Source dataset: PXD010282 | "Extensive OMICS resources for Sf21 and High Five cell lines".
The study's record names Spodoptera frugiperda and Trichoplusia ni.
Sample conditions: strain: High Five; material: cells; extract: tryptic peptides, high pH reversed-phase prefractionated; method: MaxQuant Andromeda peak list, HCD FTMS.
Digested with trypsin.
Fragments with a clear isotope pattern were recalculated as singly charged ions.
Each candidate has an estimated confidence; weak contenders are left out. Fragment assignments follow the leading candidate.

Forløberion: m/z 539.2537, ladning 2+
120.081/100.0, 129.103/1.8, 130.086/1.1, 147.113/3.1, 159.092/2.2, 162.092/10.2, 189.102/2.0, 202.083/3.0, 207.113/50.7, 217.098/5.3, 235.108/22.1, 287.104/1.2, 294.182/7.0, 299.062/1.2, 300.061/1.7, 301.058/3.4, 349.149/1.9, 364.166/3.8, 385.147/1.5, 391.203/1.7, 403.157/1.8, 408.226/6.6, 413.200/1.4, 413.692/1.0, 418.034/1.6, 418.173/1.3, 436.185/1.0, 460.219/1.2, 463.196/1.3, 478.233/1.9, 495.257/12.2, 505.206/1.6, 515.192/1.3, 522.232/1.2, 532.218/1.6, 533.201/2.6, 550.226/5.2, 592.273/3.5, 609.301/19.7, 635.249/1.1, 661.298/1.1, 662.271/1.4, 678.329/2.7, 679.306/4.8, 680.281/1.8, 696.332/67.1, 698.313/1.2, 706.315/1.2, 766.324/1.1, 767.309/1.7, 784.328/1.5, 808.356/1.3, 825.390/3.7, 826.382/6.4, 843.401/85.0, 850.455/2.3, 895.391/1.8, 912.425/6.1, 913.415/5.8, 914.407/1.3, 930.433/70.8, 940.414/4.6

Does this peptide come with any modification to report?
Nope.

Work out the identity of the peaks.
immonium F at 120.081, y1-H2O at 129.103, y1-NH3 at 130.086, y1 at 147.113, SN internal at 202.083, a2 at 207.113, b2-H2O at 217.098, b2 at 235.108, y2 at 294.182, FSN internal at 349.149, b3-H2O at 364.166, y3-NH3 at 391.203, SNSN internal at 403.157, y3 at 408.226, y7-H2O++ at 413.200, y7-NH3++ at 413.692, SFSN internal at 436.185, NSNF internal at 463.196, y4-NH3 at 478.233, y4 at 495.257, y5-NH3 at 592.273, y5 at 609.301, y6-H2O at 678.329, y6-NH3 at 679.306, y6 at 696.332, b7-H2O at 766.324, b7 at 784.328, y7-H2O at 825.390, y7-NH3 at 826.382, y7 at 843.401, y8-H2O at 912.425, y8-NH3 at 913.415, y8 at 930.433

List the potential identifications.
FSFSNSNFK
Confidence: 0.99